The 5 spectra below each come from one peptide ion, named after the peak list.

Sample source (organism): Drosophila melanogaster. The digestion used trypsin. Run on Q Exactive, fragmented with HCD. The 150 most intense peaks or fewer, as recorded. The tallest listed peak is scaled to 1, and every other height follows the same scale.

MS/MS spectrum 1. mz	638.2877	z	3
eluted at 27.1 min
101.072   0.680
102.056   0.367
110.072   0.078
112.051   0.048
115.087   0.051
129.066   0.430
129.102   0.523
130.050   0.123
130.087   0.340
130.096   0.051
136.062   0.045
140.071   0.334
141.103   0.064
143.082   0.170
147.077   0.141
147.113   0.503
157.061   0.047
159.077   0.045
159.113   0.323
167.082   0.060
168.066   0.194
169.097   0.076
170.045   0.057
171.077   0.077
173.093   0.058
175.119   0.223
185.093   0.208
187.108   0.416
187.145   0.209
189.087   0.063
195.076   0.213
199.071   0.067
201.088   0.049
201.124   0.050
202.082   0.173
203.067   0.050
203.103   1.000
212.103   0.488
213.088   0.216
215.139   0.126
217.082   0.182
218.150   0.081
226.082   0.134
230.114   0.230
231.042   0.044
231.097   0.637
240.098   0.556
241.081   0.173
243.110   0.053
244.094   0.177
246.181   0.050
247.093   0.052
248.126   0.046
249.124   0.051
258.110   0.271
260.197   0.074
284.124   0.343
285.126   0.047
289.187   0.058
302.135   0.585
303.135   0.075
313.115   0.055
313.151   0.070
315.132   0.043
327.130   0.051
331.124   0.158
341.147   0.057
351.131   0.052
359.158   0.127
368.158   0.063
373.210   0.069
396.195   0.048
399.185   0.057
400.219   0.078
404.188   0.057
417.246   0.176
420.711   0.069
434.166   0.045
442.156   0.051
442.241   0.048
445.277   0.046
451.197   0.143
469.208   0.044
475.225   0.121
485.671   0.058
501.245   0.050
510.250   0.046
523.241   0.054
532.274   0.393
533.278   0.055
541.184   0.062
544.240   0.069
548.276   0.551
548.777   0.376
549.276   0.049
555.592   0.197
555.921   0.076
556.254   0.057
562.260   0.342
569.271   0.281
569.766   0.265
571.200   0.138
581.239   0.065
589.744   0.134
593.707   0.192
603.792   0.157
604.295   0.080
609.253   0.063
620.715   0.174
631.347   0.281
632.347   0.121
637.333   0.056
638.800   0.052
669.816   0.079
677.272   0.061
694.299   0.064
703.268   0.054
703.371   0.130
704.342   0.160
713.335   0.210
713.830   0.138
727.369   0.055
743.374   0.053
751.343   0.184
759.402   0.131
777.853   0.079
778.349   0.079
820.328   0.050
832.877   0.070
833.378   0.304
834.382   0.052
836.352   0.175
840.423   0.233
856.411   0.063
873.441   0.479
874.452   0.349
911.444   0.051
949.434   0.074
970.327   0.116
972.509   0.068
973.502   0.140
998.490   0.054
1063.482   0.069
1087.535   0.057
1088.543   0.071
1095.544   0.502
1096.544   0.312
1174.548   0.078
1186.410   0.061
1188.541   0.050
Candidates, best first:
1. TEQESNEPSAHEENAIK (99%)
Chemical formula: C77H121N23O34
Error: -1.8 ppm
Share of listed intensity explained: 36%
Cleavages seen: 11 of 16
Measured neutral mass: 1911.841 Da
Marked peaks:
immonium Q: 101.072
immonium E: 102.056
immonium H: 110.072
y1-H2O: 129.102
y1-NH3: 130.087
y1: 147.113
a2: 203.103
b2-H2O: 213.088
b2: 231.097
y2: 260.197
internal-ESN-H2O: 313.115
internal-ENA: 315.132
internal-ESN: 331.124
b3-H2O: 341.147
b3: 359.158
y7++: 420.711
y4: 445.277
y10++: 548.276
y10++ iso1: 548.777
y10++ iso2: 549.276
y11-H2O++: 603.792
y11-H2O++ iso1: 604.295
y12++: 669.816
y6: 703.371
y13++: 713.335
y13++ iso1: 713.830
y14++: 777.853
y14++ iso1: 778.349
y15-H2O++: 832.877
y15-NH3++: 833.378
y7: 840.423
y9: 998.490
y10: 1095.544
y10 iso1: 1096.544

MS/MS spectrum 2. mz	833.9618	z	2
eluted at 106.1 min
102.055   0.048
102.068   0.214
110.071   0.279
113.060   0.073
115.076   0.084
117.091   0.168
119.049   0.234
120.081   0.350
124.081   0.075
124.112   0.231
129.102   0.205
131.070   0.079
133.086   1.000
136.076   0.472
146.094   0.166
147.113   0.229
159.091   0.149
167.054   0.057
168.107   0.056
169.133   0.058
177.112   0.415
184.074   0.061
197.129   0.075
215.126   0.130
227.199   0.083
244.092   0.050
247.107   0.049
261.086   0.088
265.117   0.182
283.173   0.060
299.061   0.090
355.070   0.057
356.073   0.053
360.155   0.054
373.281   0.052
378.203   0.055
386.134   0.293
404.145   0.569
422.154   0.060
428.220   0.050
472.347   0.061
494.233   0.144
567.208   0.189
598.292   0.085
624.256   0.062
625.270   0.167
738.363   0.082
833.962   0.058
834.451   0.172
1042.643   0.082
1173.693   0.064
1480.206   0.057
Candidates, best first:
1. DGALHMIGTLADVLLK (90%)
Chemical formula: C74H127N19O22S
Error: -2.0 ppm
Share of listed intensity explained: 20%
Cleavages seen: 7 of 15
Measured neutral mass: 1665.909 Da
Marked peaks:
immonium H: 110.071
y1-H2O: 129.102
y1: 147.113
b3: 244.092
y3: 373.281
y4: 472.347
b5: 494.233
b12++: 598.292
b6: 625.270
b7: 738.363
p++: 833.962
y10: 1042.643
y11: 1173.693

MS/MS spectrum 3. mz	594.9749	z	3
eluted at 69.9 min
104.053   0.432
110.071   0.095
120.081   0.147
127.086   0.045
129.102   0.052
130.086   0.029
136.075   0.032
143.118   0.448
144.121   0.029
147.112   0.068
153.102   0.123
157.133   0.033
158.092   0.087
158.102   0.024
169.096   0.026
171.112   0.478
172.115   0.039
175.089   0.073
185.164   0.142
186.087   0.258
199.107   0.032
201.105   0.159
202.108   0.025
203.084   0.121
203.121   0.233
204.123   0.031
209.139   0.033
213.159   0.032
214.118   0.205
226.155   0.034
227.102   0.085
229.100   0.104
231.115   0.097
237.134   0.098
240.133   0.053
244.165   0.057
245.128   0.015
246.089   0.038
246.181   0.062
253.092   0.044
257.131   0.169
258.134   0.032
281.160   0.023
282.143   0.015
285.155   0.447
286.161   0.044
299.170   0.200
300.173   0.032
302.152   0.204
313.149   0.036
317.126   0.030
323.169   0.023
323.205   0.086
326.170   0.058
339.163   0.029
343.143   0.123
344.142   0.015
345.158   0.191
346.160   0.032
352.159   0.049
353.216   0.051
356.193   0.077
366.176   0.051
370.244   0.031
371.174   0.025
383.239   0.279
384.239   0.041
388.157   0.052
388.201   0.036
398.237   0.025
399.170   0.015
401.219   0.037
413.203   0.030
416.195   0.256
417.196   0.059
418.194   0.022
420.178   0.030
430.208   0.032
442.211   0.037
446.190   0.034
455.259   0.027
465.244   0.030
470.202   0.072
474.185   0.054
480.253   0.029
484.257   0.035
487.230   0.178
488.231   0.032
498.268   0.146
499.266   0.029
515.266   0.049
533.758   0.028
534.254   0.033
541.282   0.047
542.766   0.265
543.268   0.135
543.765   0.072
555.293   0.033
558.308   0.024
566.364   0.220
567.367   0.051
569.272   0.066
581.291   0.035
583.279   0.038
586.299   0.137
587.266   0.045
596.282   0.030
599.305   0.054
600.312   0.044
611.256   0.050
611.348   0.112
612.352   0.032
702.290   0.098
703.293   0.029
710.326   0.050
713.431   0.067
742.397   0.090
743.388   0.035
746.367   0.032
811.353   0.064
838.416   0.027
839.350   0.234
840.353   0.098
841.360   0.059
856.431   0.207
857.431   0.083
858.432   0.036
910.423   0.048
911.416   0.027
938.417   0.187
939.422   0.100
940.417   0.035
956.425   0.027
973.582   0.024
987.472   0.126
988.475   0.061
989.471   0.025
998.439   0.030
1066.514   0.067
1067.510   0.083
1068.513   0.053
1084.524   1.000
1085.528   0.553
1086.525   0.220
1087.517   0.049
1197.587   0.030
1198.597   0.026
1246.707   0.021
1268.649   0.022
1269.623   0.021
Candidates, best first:
1. VAMVNAIPMNMLDHVK (99%)
Chemical formula: C77H131N21O21S3
Error: +2.1 ppm
Share of listed intensity explained: 71%
Cleavages seen: 14 of 15
Measured neutral mass: 1781.903 Da
Marked peaks:
immonium M: 104.053
immonium H: 110.071
y1-H2O: 129.102
y1-NH3: 130.086
a2: 143.118
a2 iso1: 144.121
y1: 147.112
b2-H2O: 153.102
internal-NA-CO: 158.092
b2: 171.112
b2 iso1: 172.115
internal-AM-CO: 175.089
internal-NA: 186.087
internal-PM-CO: 201.105
internal-PM-CO iso1: 202.108
internal-AM: 203.084
internal-MV-CO: 203.121
internal-MV-CO iso1: 204.123
internal-HV-CO: 209.139
internal-VN: 214.118
internal-PM: 229.100
internal-MV: 231.115
internal-HV: 237.134
internal-MN: 246.089
y2: 246.181
internal-DH: 253.092
internal-VNA: 285.155
internal-VNA iso1: 286.161
internal-NAI: 299.170
internal-NAI iso1: 300.173
b3: 302.152
internal-PMN: 343.143
internal-MVN: 345.158
internal-MVN iso1: 346.160
internal-DHV: 352.159
internal-LDH: 366.176
y3: 383.239
y3 iso1: 384.239
internal-VNAI: 398.237
b4: 401.219
internal-AMVN: 416.195
internal-AMVN iso1: 417.196
internal-LDHV: 465.244
internal-PMNM: 474.185
y4-H2O: 480.253
y4: 498.268
b5: 515.266
y9-H2O++: 533.758
y9-NH3++: 534.254
y9++: 542.766
y9++ iso1: 543.268
y9++ iso2: 543.765
a6: 558.308
b6-NH3: 569.272
b6: 586.299
internal-PMNML: 587.266
y10++: 599.305
y5: 611.348
y5 iso1: 612.352
internal-PMNMLD: 702.290
internal-PMNMLD iso1: 703.293
y6: 742.397
y7-H2O: 838.416
y7: 856.431
y7 iso1: 857.431
y7 iso2: 858.432
y8: 987.472
y8 iso1: 988.475
y8 iso2: 989.471
y9-H2O: 1066.514
y9-H2O iso1: 1067.510
y9-H2O iso2: 1068.513
y9: 1084.524
y9 iso1: 1085.528
y9 iso2: 1086.525
y11: 1268.649

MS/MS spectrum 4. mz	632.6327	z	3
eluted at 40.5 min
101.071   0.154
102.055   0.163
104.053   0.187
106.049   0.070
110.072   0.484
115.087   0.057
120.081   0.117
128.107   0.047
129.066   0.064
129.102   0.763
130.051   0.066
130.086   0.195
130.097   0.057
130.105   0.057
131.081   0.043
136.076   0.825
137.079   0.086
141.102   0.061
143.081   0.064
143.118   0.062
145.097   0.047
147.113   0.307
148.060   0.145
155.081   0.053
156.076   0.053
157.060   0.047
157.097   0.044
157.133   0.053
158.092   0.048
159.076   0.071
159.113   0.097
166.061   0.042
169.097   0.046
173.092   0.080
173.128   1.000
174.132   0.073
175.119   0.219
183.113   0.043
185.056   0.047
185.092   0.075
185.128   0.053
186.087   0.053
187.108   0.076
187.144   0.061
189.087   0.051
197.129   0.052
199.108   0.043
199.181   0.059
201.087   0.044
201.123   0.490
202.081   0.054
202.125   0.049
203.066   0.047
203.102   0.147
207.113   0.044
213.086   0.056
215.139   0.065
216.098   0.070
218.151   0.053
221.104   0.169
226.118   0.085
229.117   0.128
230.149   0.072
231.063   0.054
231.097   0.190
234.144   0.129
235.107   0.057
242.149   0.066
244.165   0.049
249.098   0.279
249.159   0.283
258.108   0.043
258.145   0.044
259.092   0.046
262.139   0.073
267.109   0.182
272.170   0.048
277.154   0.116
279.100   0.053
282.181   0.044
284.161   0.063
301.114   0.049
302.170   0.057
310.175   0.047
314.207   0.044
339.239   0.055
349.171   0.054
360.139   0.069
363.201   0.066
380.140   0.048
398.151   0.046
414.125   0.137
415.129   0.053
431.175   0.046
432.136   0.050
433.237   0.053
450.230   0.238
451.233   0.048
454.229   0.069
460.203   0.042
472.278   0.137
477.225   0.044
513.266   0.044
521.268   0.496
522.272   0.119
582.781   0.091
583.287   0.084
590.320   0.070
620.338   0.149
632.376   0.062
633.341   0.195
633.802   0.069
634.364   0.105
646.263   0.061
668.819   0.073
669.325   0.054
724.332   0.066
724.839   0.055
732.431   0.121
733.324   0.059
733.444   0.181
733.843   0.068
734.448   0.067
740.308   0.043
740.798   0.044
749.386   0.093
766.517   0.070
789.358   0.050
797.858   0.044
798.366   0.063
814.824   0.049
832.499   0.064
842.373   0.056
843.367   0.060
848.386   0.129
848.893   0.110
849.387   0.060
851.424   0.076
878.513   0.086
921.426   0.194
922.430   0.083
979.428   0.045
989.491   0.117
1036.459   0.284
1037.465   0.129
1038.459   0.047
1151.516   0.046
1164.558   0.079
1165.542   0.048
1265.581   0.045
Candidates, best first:
1. SLTEEATKDGDEVASSTR (99%)
Chemical formula: C75H126N22O35
Error: +0.4 ppm
Share of listed intensity explained: 33%
Cleavages seen: 13 of 17
Measured neutral mass: 1894.876 Da
Marked peaks:
immonium E: 102.055
y1-NH3: 158.092
a2: 173.128
a2 iso1: 174.132
y1: 175.119
b2-H2O: 183.113
b2: 201.123
b2 iso1: 202.125
internal-VAS: 258.145
b3-H2O: 284.161
b3: 302.170
internal-TEE: 360.139
y3: 363.201
internal-TEEA: 431.175
y4: 450.230
y4 iso1: 451.233
y5: 521.268
y5 iso1: 522.272
y11++: 582.781
y11++ iso1: 583.287
y6: 620.338
y13++: 668.819
y13++ iso1: 669.325
y14-H2O++: 724.332
y14-H2O++ iso1: 724.839
y7: 749.386
y15-NH3++: 789.358
y15++: 797.858
y15++ iso1: 798.366
y16++: 848.386
y16++ iso1: 848.893
y9: 921.426
y9 iso1: 922.430
y10: 1036.459
y10 iso1: 1037.465
y11: 1164.558
y12: 1265.581

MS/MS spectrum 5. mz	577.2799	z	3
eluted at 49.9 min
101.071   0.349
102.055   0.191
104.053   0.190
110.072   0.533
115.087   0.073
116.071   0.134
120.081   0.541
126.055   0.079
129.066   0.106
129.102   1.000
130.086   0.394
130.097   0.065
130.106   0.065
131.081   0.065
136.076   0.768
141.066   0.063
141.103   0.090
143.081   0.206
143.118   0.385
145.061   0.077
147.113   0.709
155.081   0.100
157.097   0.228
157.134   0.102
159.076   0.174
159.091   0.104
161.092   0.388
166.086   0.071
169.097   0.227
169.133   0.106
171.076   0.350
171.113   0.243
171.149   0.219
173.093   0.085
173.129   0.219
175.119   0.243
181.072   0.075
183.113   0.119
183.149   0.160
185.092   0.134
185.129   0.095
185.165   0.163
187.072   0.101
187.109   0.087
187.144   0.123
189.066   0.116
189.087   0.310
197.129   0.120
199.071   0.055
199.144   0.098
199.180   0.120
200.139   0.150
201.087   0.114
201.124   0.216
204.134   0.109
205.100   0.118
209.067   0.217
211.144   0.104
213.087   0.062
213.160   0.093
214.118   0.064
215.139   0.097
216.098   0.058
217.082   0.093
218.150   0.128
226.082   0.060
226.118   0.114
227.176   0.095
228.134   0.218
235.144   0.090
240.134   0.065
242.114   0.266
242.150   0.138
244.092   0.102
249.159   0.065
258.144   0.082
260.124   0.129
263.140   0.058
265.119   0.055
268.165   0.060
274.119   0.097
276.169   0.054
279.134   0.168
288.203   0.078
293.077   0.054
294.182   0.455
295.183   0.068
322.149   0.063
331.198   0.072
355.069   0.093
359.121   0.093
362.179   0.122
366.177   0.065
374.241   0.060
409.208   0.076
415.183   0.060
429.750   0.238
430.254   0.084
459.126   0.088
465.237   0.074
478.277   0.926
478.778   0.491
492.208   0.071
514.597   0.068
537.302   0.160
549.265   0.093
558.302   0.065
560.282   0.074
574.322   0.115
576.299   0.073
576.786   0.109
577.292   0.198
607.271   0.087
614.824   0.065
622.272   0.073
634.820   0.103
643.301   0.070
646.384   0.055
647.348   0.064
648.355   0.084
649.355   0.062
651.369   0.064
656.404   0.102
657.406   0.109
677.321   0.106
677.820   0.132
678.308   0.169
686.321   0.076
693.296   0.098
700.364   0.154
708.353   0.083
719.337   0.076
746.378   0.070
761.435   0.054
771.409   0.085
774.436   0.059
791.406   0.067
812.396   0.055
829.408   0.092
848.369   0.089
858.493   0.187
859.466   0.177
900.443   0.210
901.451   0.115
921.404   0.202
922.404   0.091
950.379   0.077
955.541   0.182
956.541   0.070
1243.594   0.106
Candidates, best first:
1. TSAVQDDIAEYKDFK (99%)
Chemical formula: C76H116N18O28
Error: -1.6 ppm
Share of listed intensity explained: 34%
Cleavages seen: 11 of 14
Measured neutral mass: 1728.818 Da
Marked peaks:
immonium Q: 101.071
immonium E: 102.055
immonium F: 120.081
y1-H2O: 129.102
y1-NH3: 130.086
y1-H2O iso1: 130.106
immonium Y: 136.076
y1: 147.113
a2: 161.092
b2-H2O: 171.076
b2: 189.087
internal-SAV-H2O: 240.134
b3-H2O: 242.114
internal-SAV: 258.144
b3: 260.124
y2-H2O: 276.169
y2: 294.182
y2 iso1: 295.183
internal-QDD: 359.121
y3: 409.208
internal-DDIA: 415.183
y4: 537.302
y11-H2O++: 677.321
y11-H2O++ iso1: 677.820
y11++: 686.321
y5: 700.364
y6: 829.408
y7: 900.443
y7 iso1: 901.451
y10: 1243.594